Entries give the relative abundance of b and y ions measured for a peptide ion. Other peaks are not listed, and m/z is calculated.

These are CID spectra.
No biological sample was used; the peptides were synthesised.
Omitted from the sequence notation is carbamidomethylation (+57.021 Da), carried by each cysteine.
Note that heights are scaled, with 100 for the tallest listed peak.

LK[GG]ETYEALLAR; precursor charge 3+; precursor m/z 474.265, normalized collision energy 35
175.119 8 y1
236.666 10 y4^2+
243.140 4 b3^2+
246.156 42 y2
272.184 14 y5^2+
293.663 3 b4^2+
336.706 6 y6^2+
356.229 6 b2
359.240 100 y3
375.195 10 b5^2+
418.237 2 y7^2+
439.716 48 b6^2+
485.272 2 b3
531.777 92 b8^2+
533.282 8 y9^2+
543.361 51 y5
586.320 6 b4
588.319 59 b9^2+
623.838 5 b10^2+
654.351 4 y10^2+
672.404 13 y6
749.383 15 b5
878.425 11 b6
949.463 16 b7
1062.547 3 b8

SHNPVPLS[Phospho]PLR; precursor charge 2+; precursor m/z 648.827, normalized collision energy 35
225.098 79 b2
268.135 2 b5^2+
288.203 3 y2
333.173 4 y5^2+
339.141 50 b3
373.203 4 b7^2+
381.699 1 y6^2+
385.256 23 y3
431.233 4 y7^2+
436.194 4 b4
456.702 1 b8^2+
505.229 2 b9^2+
535.262 66 b5
536.781 24 y9^2+
552.254 8 y4
561.771 14 b10^2+
605.311 16 y10^2+
632.315 12 b6
665.338 7 y5
745.399 6 b7
762.391 70 y6
861.459 22 y7
912.398 2 b8
958.512 100 y8
1009.450 2 b9
1072.555 45 y9
1122.534 5 b10

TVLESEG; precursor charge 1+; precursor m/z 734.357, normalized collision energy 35
292.114 5 y3
314.207 7 b3
421.157 12 y4
443.250 38 b4
530.282 28 b5
534.241 48 y5
659.325 100 b6

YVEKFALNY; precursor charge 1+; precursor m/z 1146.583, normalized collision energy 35
392.182 4 b3
409.208 1 y3
520.277 10 b4
627.314 3 y5
667.345 28 b5
738.382 42 b6
755.409 21 y6
851.466 100 b7
884.451 14 y7
965.509 49 b8
983.520 6 y8

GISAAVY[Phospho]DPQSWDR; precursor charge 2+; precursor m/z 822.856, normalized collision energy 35
290.146 5 y2
329.182 5 b4
400.219 12 b5
476.225 5 y3
499.287 21 b6
563.257 23 y4
623.250 5 y9^2+
658.769 8 y10^2+
691.316 3 y5
694.288 13 y11^2+
737.804 15 y12^2+
742.317 24 b7
788.369 36 y6
794.346 6 y13^2+
857.344 18 b8
903.396 50 y7
954.397 1 b9
1082.455 13 b10
1146.425 100 y8
1169.487 4 b11
1245.494 48 y9
1316.531 20 y10
1355.567 5 b12
1387.568 1 y11
1470.594 2 b13

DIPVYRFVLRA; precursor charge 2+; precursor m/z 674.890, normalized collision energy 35
552.316 8 b9^2+
560.835 10 y9^2+
605.377 2 y5
617.377 100 y10^2+
630.367 2 b10^2+
1103.625 3 b9

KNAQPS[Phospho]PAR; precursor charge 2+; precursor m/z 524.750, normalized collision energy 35
175.119 17 y1
243.145 8 b2
246.156 2 y2
255.607 6 y4^2+
304.134 2 y5^2+
314.182 10 b3
343.209 88 y3
353.650 7 b6^2+
368.163 3 y6^2+
402.176 5 b7^2+
403.681 2 y7^2+
437.695 5 b8^2+
442.241 39 b4
460.703 10 y8^2+
510.207 27 y4
539.294 2 b5
607.260 100 y5
706.292 8 b6
735.319 3 y6
803.345 4 b7
806.356 23 y7
874.382 12 b8
920.399 38 y8

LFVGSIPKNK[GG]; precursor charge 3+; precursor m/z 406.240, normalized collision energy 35
252.150 4 y3^2+
261.160 37 b2
300.677 41 y4^2+
360.228 6 b3
375.199 1 y2
421.760 8 b8^2+
429.246 13 y7^2+
478.780 100 y8^2+
503.294 1 y3
504.282 9 b5
552.314 39 y9^2+
600.346 48 y4
617.366 3 b6